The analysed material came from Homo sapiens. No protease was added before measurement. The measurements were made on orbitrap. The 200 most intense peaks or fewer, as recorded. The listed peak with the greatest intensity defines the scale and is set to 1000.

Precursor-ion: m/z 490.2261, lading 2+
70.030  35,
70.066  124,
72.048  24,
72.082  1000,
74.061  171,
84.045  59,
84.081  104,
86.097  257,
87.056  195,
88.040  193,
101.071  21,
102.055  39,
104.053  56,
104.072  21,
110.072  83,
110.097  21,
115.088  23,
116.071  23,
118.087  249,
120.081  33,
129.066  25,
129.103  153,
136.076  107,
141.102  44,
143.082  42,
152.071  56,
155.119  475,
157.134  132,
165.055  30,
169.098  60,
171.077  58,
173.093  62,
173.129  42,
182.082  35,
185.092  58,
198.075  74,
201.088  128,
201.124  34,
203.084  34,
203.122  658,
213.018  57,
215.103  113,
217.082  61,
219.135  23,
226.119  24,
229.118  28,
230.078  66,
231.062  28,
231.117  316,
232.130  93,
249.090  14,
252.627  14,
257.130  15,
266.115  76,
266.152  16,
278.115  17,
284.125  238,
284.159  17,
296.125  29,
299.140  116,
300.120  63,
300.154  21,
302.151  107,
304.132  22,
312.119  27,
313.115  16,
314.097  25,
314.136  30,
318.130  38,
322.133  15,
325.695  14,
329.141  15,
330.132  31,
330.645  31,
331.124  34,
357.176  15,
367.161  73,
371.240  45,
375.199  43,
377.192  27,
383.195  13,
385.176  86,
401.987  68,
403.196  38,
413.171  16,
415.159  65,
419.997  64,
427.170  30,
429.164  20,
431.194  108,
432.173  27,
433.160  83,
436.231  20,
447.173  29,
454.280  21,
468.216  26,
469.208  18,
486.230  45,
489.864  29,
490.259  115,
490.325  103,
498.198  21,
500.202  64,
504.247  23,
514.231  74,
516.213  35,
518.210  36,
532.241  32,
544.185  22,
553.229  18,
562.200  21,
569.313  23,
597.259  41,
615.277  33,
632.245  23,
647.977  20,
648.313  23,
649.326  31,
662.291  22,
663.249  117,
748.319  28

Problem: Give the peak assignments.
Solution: 72.082 immonium V, 74.061 immonium T, 84.045 immonium E-H2O, 87.056 immonium N, 88.040 immonium D, 102.055 immonium E, 104.053 immonium M, 118.087 y(1), 203.122 a(2), 215.103 y(2)-NH3, 231.117 b(2), 232.130 y(2), 300.120 TTD-H2O internal, 302.151 b(3), 313.115 TDN-H2O internal, 318.130 TTD internal, 329.141 y(3)-H2O, 330.132 y(3)-NH3, 331.124 TDN internal, 431.194 b(4), 432.173 TTDN internal, 447.173 ETTD internal, 504.247 a(5), 514.231 b(5)-H2O, 532.241 b(5), 615.277 b(6)-H2O, 748.319 b(7)

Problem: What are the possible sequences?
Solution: VMAETTDNV 99%